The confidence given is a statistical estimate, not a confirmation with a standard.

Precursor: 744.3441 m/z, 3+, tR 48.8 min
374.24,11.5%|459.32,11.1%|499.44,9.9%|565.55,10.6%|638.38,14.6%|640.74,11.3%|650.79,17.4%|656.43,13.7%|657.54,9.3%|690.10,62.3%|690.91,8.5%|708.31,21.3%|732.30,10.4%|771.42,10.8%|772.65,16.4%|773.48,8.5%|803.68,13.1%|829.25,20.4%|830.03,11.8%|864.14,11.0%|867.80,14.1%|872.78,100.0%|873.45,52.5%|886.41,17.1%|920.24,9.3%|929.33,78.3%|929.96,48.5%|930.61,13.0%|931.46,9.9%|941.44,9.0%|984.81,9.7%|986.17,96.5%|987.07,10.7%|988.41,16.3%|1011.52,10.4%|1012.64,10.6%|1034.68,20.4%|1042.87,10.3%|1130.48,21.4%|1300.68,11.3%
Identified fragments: 656.43 is y5, 771.42 is y6 +D, 886.41 is y7 +N[Deamidated], 1130.48 is y9 +DE, 1300.68 is y11 +GL, 650.79 is y11++, 708.31 is y12++ +D, 829.25 is y14++ +IE, 872.78 is y15++ +S, 929.33 is y16++ +I, 986.17 is y17++ +I, 1034.68 is y18++ +P, 690.10 is y18+++, 374.24 is b3 +YPI, 988.41 is b9, 1042.87 is b18++, 638.38 is y5-H2O, 864.14 is y15-H2O++, 459.32 is a4
Candidates, best first:
1. YPIISIEDGLDEN[Deamidated]DWEGHK - firm, 98%
Modifications: deamidation on N13 | Molecular formula: C99H143N23O36 | Theoretical neutral mass: 2230.0066 Da | Mass error: +1.7 ppm | Intensity explained: 65% | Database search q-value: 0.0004 | Protein: Enolase (eno, P37869) | Protein positions: 281-299 | Organism: Bacillus subtilis | Neutral mass: 2230.010 Da | Residues the ladder does not order: I6-E7, D11-E12, W15-H18

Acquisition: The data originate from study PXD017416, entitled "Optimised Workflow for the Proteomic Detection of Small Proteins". Source species: Bacillus subtilis subsp. subtilis str. 168. The proteins underwent trypsin digestion. Fragmented by CID. The fragment scans are low resolution (about ±0.5 m/z).